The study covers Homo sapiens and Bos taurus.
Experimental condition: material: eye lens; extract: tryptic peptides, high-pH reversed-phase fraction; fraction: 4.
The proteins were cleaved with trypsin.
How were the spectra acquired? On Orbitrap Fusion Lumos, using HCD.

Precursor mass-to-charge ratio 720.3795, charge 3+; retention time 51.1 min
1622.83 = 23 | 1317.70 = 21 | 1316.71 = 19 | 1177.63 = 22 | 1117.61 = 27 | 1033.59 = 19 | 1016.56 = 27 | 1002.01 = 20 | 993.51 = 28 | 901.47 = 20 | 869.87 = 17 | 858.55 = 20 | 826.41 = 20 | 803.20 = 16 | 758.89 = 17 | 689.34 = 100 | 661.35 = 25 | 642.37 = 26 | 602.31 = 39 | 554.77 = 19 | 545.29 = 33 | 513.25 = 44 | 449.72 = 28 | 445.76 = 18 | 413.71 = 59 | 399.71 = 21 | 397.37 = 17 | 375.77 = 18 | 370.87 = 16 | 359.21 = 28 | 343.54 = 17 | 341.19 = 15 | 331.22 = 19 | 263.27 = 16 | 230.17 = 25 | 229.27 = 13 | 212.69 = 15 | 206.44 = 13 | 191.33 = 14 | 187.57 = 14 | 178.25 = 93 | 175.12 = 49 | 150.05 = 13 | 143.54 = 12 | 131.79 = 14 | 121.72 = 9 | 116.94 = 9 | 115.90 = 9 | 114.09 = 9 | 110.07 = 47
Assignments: 110.07 immonium H; 175.12 y(1)+; 230.17 whole tag; 331.22 y(2)+; 359.21 b(1)+; 413.71 b(5)++; 513.25 b(7)++; 545.29 b(2)+; 554.77 b(8)-H2O++; 602.31 b(3)+; 642.37 y(5)-NH3+; 661.35 a(4)+; 689.34 b(4)+; 826.41 b(5)+; 1016.56 y(8)-NH3+; 1033.59 y(8)+; 1117.61 y(9)-NH3+; 1316.71 y(11)-NH3+; 1317.70 y(11)-NH3+ isotope
Best match: (tmt)-EWGSHAQTFQVQSIRR
Confidence in the match: high
PTMs: a TMT 6/10/11-plex tag on the N-terminus | Molecular formula: C92[13C]4H148N29[15N]O27 | Calculated mass: 2158.1235 Da | Mass error: -3.1 ppm | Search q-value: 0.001 | Protein: Beta-crystallin A4 (CRYBA4, P11842) | Protein positions: 192-207 | Organism: Bos taurus | Observed mass: 2158.117 Da | Order not fixed by the main ion series: A6-Q7, F9-I14